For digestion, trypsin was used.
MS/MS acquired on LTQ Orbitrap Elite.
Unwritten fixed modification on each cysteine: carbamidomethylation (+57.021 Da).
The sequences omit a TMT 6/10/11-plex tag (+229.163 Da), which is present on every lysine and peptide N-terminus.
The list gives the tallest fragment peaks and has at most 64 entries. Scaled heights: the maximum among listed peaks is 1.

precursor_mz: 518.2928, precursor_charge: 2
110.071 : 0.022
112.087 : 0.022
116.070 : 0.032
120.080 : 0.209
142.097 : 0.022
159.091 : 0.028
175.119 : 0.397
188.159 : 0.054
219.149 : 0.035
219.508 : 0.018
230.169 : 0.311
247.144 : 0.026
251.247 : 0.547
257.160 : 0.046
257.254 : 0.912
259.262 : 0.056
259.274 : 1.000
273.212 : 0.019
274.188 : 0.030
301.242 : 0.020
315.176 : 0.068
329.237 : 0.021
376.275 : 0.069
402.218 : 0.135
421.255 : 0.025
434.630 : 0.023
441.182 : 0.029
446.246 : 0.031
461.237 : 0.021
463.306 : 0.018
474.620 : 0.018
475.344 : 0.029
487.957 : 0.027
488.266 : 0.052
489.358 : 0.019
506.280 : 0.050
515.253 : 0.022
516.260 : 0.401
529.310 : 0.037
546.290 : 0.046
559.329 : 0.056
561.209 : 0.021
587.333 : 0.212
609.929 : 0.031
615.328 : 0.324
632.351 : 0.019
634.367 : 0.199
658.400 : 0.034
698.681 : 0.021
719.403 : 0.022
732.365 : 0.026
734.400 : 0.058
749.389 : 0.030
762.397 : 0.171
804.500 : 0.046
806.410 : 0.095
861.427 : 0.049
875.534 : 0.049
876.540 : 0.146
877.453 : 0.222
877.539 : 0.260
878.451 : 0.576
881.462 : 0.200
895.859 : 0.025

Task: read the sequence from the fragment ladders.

Precursor m/z 518.2928, charge 2+, neutral mass 1034.571 Da.

Series: y; read from: C-terminus; start: water plus a proton (19.018):
y1 175.119: +156.101 = R
y2 274.188: +99.069 = V
y3 421.255: +147.067 = F
y5 634.367: +213.112 = maybe G + R, or N + V; order not shown
y6 749.389: +115.022 = D
From the last y ion to the intact peptide (MH+): 286.19 = G with the terminal +229.16

b ions in order from the N-terminus, measured from a proton (1.007):
b2 402.218: +401.211 = maybe D + G, after taking off the terminal +229.16; order not shown
b3 516.260: +114.042 = N
b4 615.328: +99.068 = V
b5 762.397: +147.069 = F
Whole peptide (MH+, less water) minus the last b ion: 255.17 = maybe R + V; order not shown

The matched peptide reads GDNVFVR and has a calculated mass of 1034.571 Da.

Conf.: confident
Peak annotations: 516.260 = b3 | 175.119 = y1 | 615.328 = b4 | 230.169 = tag ion | 587.333 = a4 | 120.080 = imm F | 634.367 = y5 | 762.397 = b5 | 402.218 = b2 | 734.400 = a5 | 488.266 = a3 | 257.160 = y2-NH3 | 749.389 = y6 | 274.188 = y2 | 732.365 = y6-NH3 | 421.255 = y3 | 112.087 = imm R-NH3